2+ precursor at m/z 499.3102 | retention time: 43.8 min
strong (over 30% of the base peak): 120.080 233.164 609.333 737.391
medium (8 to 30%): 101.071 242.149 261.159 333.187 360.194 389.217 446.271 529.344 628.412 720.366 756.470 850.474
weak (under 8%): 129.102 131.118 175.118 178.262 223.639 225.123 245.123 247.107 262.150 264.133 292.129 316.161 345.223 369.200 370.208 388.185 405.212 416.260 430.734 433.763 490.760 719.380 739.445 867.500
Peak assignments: 756.470 = y7; 242.149 = b2; 628.412 = y6; 101.071 = imm. Q; 529.344 = y5; 175.118 = y1; 416.260 = y4; 867.500 = y8-NH3; 225.123 = b2-NH3; 370.208 = b3; 345.223 = y3; 739.445 = y7-NH3
Match: LQQVLAGLR (almost certain)
Mods: none | Matched intensity: 17%
Probably co-isolated: FIQYLASR/2 at m/z 499.28, with 261.159 = b2; 262.150 = y2; 333.187 = y3; 389.217 = b3; 446.271 = y4; 609.333 = y5; 737.391 = y6; 850.474 = y7

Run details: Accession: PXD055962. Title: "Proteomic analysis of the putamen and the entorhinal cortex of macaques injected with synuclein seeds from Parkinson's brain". Putamen and entorhinal cortex patches lysed in RIPA; 5 µg protein short SDS-PAGE, in-gel trypsin digestion, peptide extraction; label-free LC-MS/MS on Orbitrap Fusion Lumos. Recorded for this sample: organism: Papio (baboon). The protein sample was treated with trypsin for digestion. The spectra come from Orbitrap Fusion Lumos, and fragmentation was by HCD.